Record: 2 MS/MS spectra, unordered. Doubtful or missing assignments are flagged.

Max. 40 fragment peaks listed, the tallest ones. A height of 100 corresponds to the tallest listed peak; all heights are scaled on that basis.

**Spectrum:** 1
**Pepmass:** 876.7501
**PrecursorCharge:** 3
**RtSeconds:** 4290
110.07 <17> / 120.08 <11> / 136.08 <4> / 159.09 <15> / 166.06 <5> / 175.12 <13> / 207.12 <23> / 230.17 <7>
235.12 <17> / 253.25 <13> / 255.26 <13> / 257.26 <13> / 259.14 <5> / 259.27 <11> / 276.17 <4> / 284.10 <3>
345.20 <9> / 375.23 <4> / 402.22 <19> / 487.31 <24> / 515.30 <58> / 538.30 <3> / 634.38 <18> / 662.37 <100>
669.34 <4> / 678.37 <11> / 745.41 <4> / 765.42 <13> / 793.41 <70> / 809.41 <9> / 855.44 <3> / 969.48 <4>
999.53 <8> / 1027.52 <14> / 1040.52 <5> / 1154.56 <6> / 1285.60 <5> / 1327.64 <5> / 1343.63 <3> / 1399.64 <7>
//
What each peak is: 175.12: y1, 276.17: y2, 375.23: y3, 538.30: y4, 669.34: y5, 855.44: y7, 969.48: y8, 1040.52: y9, 1154.56: y10, 345.20: b1, 402.22: b2, 515.30: b3, 662.37: b4, 793.41: b5, 1027.52: b7, 1327.64: b9, 259.14: y2-NH3, 487.31: a3, 634.38: a4, 765.42: a5, 999.53: a7, 207.12: internal PH-CO, 235.12: internal PH, 110.07: immonium H, 120.08: immonium F, 136.08: immonium Y, 159.09: immonium W, 230.17: intact tag
Call: [+229.1629]-DGIFMPHWNM[+15.9949]NANSVMYVTR
Confidence in the match: weak, 40%
Not ruled out: [+229.1629]-DGIFMPHW[+15.9949]NMNANSVMYVTR - very weak, 25%; [+229.1629]-DGIFM[+15.9949]PHWNMNANSVMYVTR - very weak, 25%
Too few site-determining ions to place the modification firmly.

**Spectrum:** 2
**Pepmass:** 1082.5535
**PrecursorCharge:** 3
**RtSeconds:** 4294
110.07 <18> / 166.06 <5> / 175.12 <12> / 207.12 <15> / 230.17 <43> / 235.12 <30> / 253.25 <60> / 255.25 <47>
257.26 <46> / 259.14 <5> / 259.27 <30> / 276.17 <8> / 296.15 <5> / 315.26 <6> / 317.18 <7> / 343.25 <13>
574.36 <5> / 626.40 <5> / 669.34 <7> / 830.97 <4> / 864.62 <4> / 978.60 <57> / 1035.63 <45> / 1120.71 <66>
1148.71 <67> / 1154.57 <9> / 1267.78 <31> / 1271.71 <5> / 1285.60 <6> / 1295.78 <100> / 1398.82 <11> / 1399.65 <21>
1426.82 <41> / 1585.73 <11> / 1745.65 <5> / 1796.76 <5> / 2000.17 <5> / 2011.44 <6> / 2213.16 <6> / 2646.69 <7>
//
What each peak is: 175.12: y1, 276.17: y2, 669.34: y5, 1154.57: y10, 1285.60: y11, 1399.65: y12, 1585.73: y13, 343.25: b1, 978.60: b4, 1035.63: b5, 1148.71: b6, 1295.78: b7, 1426.82: b8, 830.97: b10^2, 259.14: y2-NH3, 315.26: a1, 1120.71: a6, 1267.78: a7, 1398.82: a8, 207.12: internal PH-CO, 235.12: internal PH, 110.07: immonium H, 230.17: intact tag
Call: [+229.1629]-LYK[+229.1629]DGIFMPHWNMNANSVMYVTR
Confidence in the match: very strong, 99%
Not ruled out: none in contention
Mods: a TMT 6/10/11-plex tag on the N-terminus and a TMT 6/10/11-plex tag on K3
Precursor mass error: -0.1 ppm

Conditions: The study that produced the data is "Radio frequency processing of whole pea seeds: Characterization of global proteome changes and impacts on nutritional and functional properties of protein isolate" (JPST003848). The sample originates from Lathyrus oleraceus subsp. oleraceus. The sample was digested using trypsin. What were the spectra measured on? Q Exactive.